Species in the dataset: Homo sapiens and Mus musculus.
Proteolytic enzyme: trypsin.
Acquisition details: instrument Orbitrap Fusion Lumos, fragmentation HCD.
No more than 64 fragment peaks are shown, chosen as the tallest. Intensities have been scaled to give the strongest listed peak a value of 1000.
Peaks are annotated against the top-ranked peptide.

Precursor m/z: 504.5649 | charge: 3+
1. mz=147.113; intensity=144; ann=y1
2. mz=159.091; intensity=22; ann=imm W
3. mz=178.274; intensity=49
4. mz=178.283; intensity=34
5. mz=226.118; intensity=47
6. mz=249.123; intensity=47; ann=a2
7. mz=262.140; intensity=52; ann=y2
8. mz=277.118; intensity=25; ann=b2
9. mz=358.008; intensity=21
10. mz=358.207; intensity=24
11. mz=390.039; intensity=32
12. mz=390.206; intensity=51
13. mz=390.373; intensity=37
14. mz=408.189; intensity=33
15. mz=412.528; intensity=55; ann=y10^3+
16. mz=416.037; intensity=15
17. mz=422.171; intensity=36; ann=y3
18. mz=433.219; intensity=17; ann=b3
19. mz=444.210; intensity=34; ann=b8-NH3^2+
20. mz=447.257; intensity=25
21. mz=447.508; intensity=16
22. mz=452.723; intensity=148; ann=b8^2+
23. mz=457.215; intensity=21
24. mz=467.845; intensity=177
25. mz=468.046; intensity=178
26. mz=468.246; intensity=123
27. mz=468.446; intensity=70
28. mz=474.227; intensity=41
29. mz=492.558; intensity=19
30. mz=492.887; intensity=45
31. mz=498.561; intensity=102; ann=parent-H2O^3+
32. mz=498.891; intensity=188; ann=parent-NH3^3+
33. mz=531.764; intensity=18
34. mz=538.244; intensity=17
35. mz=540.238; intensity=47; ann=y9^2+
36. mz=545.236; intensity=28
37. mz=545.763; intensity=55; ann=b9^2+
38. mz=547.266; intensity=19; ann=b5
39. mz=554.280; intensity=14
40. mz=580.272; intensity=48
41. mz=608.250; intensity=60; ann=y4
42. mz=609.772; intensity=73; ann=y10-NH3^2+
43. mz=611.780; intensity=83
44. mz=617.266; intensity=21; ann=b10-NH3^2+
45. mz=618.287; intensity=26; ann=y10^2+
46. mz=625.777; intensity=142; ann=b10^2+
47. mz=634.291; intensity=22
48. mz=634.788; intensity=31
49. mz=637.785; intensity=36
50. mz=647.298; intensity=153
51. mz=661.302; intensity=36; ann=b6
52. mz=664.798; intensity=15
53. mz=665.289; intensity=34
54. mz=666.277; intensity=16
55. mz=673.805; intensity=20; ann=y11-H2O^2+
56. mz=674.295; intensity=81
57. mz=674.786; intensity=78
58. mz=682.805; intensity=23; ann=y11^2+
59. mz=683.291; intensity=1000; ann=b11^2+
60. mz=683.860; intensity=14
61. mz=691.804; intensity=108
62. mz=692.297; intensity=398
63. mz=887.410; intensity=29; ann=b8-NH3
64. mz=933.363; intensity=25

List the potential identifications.
FERGGNSRWC[Carbamidomethyl]DK (confident, 99%)